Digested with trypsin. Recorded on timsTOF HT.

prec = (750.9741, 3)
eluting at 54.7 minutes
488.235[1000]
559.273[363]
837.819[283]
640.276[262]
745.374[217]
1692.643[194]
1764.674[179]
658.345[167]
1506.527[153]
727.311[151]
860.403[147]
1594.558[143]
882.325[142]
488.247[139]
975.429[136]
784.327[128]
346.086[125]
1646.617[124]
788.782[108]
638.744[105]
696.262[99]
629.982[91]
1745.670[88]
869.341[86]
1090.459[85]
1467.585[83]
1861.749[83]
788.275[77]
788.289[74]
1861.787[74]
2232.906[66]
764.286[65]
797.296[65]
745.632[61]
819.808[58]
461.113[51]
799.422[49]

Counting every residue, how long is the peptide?
20 residues.

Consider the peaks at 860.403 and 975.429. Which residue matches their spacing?
The gap is 115.026, which matches aspartate (D), residue mass 115.027.

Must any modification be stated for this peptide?
No modifications to list.

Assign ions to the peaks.
y4	488.235
y5 +A	559.273
y6 +V	658.345
y7 +S	745.374
y8 +D	860.403
y9 +D	975.429
y10 +D	1090.459
y13 +FDD	1467.585
b5	640.276
b6 +S	727.311
b7 +G	784.327
b11++	638.744
b12++ +D	696.262
b13 +D	1506.527
b14++ +S	797.296
b15 +V	1692.643
b16++ +A	882.325
b14-H2O++	788.275
b15-H2O++	837.819
b16-H2O	1745.670
int. DDDD	461.113
b14-H2O++ 13C	788.782

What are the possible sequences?
EHEMLSGFDDDDDSVAPEDK (prob. 0.99)

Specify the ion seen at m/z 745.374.
The ion at m/z 745.374 is y7, corresponding to the last 7 residues (SVAPEDK), charge 1+.

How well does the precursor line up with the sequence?
Taking 750.9708 as the calculated m/z, the error equals +4.4 ppm.

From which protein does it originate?
Virion protein (A0A6M4B745, Pseudomonas phage), residues 70 to 89.